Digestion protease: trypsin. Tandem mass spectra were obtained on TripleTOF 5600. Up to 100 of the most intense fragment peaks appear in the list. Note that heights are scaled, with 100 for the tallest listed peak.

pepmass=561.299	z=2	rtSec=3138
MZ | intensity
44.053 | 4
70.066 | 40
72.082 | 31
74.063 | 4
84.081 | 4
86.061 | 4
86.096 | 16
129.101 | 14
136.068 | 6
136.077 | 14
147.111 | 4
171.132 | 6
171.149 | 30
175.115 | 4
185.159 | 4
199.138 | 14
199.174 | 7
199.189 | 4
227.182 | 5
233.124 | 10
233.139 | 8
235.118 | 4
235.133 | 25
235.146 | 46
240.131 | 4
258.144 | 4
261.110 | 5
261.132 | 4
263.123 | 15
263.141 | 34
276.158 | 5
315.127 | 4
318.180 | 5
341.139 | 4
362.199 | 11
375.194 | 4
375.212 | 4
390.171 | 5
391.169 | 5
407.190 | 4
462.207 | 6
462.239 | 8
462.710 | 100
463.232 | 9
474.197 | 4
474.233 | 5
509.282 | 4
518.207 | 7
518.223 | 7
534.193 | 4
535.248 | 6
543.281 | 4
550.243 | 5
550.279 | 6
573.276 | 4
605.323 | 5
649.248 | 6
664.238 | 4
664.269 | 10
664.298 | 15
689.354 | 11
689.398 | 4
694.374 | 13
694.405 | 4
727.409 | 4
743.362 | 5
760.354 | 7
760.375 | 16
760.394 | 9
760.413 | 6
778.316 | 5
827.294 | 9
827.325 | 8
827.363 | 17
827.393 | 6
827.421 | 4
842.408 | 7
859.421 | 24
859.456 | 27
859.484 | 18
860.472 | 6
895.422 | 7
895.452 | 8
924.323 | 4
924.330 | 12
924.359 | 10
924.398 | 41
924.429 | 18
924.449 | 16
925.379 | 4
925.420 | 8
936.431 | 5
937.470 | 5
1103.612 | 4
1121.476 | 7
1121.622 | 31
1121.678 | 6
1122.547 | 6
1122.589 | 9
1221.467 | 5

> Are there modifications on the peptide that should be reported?
No reportable modification.

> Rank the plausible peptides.
YVVANLSGGKN
How sure: 0.99

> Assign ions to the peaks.
72.082 [imm V], 84.081 [imm K-NH3], 86.096 [imm L/I], 136.077 [imm Y], 235.146 [a2], 240.131 [internal LSG-H2O], 258.144 [internal LSG], 263.141 [b2], 318.180 [y3], 362.199 [b3], 375.194 [y4], 462.239 [y5], 689.354 [y7], 743.362 [y8-NH3], 760.394 [y8], 842.408 [y9-NH3], 859.456 [y9], 860.472 [y9 13C]